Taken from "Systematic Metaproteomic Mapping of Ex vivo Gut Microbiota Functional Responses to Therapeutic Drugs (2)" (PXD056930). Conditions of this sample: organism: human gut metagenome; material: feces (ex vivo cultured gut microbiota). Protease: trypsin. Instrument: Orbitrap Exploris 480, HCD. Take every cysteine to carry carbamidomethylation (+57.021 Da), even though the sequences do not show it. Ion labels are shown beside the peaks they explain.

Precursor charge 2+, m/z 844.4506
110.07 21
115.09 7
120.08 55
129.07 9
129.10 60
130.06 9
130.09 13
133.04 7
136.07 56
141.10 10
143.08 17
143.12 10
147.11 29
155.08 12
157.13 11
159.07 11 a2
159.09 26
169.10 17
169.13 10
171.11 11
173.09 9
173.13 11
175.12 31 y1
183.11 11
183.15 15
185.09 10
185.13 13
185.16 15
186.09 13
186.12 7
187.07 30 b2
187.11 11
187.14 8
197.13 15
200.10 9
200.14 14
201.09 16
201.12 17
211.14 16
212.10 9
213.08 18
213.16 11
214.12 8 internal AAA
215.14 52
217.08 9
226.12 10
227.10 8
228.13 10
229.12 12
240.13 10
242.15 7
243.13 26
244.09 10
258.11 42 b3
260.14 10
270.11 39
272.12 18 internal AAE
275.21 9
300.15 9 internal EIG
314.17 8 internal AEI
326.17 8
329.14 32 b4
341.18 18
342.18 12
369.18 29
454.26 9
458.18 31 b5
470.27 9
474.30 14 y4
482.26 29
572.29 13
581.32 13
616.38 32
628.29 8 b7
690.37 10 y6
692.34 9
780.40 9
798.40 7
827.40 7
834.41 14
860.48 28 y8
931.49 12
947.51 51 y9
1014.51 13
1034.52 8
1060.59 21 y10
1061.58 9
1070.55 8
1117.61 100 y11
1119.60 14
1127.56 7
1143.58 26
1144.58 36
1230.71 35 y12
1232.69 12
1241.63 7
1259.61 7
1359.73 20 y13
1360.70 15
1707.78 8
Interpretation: DAAAEIGLSGLTDIVSR
Match confidence: 99%
Modifications: none
Theoretical neutral mass: 1686.8788 Da
Precursor mass error: +4.6 ppm
Bond coverage: 11 of 16
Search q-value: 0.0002
Precursor neutral mass: 1686.887 Da